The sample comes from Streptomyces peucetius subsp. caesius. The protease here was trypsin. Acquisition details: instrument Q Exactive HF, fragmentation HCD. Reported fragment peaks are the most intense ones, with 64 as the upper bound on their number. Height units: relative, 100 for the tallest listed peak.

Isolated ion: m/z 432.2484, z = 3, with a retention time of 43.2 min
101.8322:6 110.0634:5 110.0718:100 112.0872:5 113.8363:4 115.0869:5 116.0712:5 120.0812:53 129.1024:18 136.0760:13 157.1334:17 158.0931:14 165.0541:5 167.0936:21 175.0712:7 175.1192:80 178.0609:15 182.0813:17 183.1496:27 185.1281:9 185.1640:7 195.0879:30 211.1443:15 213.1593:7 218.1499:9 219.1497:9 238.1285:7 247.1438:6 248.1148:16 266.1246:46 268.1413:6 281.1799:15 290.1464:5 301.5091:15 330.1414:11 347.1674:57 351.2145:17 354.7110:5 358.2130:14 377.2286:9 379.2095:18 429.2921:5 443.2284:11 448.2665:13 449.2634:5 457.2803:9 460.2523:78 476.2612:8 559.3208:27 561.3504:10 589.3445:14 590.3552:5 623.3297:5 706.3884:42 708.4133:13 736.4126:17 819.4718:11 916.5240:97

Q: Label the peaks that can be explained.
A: 110.0718 is Imm-H; 916.5240 is y8; 175.1192 is y1; 460.2523 is y4; 347.1674 is y3; 120.0812 is Imm-F; 266.1246 is int. AGH; 706.3884 is y6; 195.0879 is int. GH; 559.3208 is y5; 183.1496 is int. PI-CO; 167.0936 is int. GH-CO; 379.2095 is b4; 351.2145 is a4; 157.1334 is a2; 736.4126 is b7; 211.1443 is int. PI; 589.3445 is b6; 358.2130 is int. PIF; 158.0931 is y1-NH3; 448.2665 is a5; 819.4718 is y7; 330.1414 is y3-NH3; 443.2284 is y4-NH3; 561.3504 is a6; 185.1281 is b2; 457.2803 is int. PIFV; 219.1497 is int. FV-CO; 476.2612 is b5; 213.1593 is int. VI; 185.1640 is int. VI-CO; 247.1438 is int. FV; 290.1464 is y2; 112.0872 is Imm-R-NH3

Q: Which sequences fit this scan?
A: LAGHPIFVIGDR (confidence 99%)

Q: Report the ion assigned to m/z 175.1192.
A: The annotation at m/z 175.1192 is y1, which stands for the last residue (R), charge 1+.

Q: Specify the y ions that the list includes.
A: y1, y2, y3, y4, y5, y6, y7 and y8.